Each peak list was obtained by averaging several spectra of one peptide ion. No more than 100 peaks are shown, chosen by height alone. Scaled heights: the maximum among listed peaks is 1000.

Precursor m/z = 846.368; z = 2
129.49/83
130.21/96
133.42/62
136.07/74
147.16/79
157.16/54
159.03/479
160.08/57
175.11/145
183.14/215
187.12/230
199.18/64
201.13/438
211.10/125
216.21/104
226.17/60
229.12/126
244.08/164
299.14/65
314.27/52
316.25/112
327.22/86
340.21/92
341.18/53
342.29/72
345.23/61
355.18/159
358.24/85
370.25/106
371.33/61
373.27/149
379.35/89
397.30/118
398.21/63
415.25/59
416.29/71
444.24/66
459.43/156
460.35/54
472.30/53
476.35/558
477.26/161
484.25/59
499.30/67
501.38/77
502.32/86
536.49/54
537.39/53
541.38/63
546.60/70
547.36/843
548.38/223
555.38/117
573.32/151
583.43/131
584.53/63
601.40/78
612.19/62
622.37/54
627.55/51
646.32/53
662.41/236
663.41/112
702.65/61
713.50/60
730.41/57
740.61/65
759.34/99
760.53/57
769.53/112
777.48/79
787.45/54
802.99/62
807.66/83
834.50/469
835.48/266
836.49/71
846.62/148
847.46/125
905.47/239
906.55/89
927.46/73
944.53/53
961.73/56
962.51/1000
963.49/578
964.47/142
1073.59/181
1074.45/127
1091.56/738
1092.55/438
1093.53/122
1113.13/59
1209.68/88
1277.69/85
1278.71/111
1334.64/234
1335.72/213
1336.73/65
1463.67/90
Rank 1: EVEGWEGAGDDAPGFR
Estimated probability: 99%
Modifications: none; Explained intensity: 65%
Fragment ions:
ion	m/z
y10	962.51
y5	547.36
y11	1091.56
y10 13C	963.49
y4	476.35
imm. W	159.03
y8	834.50
y11 13C	1092.55
a2	201.13
y8 13C	835.48
y9	905.47
y6	662.41
y13	1334.64
y5 13C	548.38
y13 13C	1335.72
y11-H2O	1073.59
y4 13C	477.26
a5	573.32
y1	175.11
b5-H2O	583.43
y11-H2O 13C	1074.45
b2	229.12
b2-H2O	211.10
b4-H2O	397.30
y6 13C	663.41
b7-H2O	769.53
a7 or y7-H2O	759.34
b3-H2O	340.21
y14	1463.67
y9 13C	906.55
y3	379.35
b3	358.24
y12	1277.69
y7	777.48
b5	601.40
b5-H2O 13C	584.53
b4	415.25
b6	730.41
y1-H2O	157.16
b7	787.45
y10-H2O	944.53

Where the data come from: Origin (species): Zea mays. Fragmentation technique: HCD. Low-resolution MS/MS; allow 0.5 m/z on fragment masses.